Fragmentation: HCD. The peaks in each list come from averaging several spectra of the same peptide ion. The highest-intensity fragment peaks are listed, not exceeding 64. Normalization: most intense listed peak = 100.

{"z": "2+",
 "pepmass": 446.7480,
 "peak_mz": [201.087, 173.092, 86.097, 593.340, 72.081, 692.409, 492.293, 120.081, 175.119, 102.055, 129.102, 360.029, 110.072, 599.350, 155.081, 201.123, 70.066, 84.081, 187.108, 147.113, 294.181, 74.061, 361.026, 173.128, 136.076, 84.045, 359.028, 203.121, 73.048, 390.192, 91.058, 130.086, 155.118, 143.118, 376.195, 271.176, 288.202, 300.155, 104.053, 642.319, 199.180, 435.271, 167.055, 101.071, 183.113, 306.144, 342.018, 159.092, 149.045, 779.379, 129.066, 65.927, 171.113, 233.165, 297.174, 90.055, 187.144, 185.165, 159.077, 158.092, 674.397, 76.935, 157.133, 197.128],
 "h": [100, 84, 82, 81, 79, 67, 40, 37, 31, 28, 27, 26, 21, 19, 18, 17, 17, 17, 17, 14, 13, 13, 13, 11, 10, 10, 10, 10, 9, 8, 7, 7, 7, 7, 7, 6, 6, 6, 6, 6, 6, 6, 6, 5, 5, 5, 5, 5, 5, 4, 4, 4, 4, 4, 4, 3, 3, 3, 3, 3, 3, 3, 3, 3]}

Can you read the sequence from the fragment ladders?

With m/z 446.7480 and charge 2+, the precursor has a neutral mass of 891.481 Da.

y series read C-terminus first; origin at water plus a proton (19.018):
y1 175.119: +156.101 = R
y2 288.202: +113.083 = L/I
y3 435.271: +147.069 = F
y4 492.293: +57.022 = G
y5 593.340: +101.047 = T
y6 692.409: +99.069 = V
Last y -> MH+ (whole peptide): 200.08 = maybe A + E, or C + P; order not shown

b series, reading in from the N-terminus, initial value a proton (1.007):
b2 201.087: +200.080 = maybe A + E, or C + P; order not shown
b3 300.155: +99.068 = V

Partial sequence: [gap 200.080]VTGFLR. L stands for leucine or isoleucine, which have the same mass.

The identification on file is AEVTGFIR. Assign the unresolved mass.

Gap 200.080 -> AE (200.080)
The whole peptide comes to 891.481 Da, against 891.481 measured.

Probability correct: 99%
Ions assigned: b2 (201.087) | a2 (173.092) | imm L/I (86.097) | y5 (593.340) | imm V (72.081) | y6 (692.409) | y4 (492.293) | imm F (120.081) | y1 (175.119) | imm E (102.055) | internal-VT (201.123) | imm T (74.061) | internal-VT-CO (173.128) | imm E-H2O (84.045) | y2-NH3 (271.176) | y2 (288.202) | b3 (300.155) | y3 (435.271) | internal-VT-H2O (183.113) | internal-TGF (306.144) | y5++ (297.174) | internal-TG (159.077) | y1-NH3 (158.092) | y6-H2O (674.397)